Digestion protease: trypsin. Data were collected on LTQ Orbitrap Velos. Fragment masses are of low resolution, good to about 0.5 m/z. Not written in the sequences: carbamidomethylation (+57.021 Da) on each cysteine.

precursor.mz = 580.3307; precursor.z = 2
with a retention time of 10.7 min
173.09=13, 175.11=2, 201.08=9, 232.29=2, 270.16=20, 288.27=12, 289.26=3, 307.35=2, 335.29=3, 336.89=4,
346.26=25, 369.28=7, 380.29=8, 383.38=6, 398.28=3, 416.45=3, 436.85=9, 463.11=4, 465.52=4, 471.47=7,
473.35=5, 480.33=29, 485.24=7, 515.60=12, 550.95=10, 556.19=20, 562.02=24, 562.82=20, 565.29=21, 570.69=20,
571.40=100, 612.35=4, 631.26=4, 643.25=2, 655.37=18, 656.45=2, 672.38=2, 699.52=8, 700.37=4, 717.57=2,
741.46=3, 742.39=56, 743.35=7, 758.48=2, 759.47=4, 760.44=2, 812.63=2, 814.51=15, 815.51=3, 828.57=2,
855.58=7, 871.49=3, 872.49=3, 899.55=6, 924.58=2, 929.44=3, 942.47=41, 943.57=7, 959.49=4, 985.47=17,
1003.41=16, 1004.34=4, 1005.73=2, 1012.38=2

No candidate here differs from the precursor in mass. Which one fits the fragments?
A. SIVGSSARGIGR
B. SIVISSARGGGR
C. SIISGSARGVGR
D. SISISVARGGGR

D

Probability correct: 99%
Peak identities: a2 at 173.09, y1 at 175.11, b2 at 201.08, y2 at 232.29, b3-H2O at 270.16, b3 at 288.27, y7^2 at 336.89, y4 at 346.26, y8^2 at 380.29, b4-H2O at 383.38, y9^2 at 436.85, y10^2 at 480.33, y5-NH3 at 485.24, prec-H2O^2 at 571.40, y7-NH3 at 655.37, y7-NH3 isotope at 656.45, y7 at 672.38, y8-H2O at 741.46, y8-NH3 at 742.39, y8-NH3 isotope at 743.35, y8 at 759.47, y8 isotope at 760.44, b8 at 814.51, b8 isotope at 815.51, y9-NH3 at 855.58, b9 at 871.49, y9 at 872.49, y10-NH3 at 942.47, y10-NH3 isotope at 943.57, y10 at 959.49, b11 at 985.47